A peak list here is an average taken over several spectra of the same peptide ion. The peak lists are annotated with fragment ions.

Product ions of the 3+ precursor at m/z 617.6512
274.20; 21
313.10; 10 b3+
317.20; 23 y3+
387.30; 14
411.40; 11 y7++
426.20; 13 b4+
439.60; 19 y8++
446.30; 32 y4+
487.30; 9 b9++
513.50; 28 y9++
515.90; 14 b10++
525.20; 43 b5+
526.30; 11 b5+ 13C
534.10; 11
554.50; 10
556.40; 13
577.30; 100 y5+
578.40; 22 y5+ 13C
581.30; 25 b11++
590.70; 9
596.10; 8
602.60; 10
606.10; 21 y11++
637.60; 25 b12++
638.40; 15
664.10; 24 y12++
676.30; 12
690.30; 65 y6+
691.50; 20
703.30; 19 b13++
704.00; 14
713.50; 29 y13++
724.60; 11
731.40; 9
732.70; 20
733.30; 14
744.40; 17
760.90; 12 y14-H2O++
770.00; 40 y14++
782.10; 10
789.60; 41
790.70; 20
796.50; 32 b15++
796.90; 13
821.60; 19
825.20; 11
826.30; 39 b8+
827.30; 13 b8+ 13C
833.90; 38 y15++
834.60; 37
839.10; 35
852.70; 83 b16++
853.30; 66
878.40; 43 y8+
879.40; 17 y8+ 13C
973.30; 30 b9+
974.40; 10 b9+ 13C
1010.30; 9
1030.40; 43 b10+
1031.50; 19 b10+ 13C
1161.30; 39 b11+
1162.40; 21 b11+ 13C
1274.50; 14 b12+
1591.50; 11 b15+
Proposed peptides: {"ALQLVDDAFGMLMEGLK": 0.99}
Molecular formula: C82H135N19O25S2
Theoretical neutral mass: 1849.9318 Da
Explained intensity: 68%
Bond coverage: 14 of 16
Protein match: Ectonucleotide pyrophosphatase/phosphodiesterase family member 3 (Enpp3, P97675)
Protein positions: 342-358
Species: Rattus norvegicus
Stretches of unproven order: A1-L2, D7-A8

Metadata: The sample was taken from Rattus norvegicus. Fragmentation mode: CID. Fragment m/z values are accurate only to about 0.5.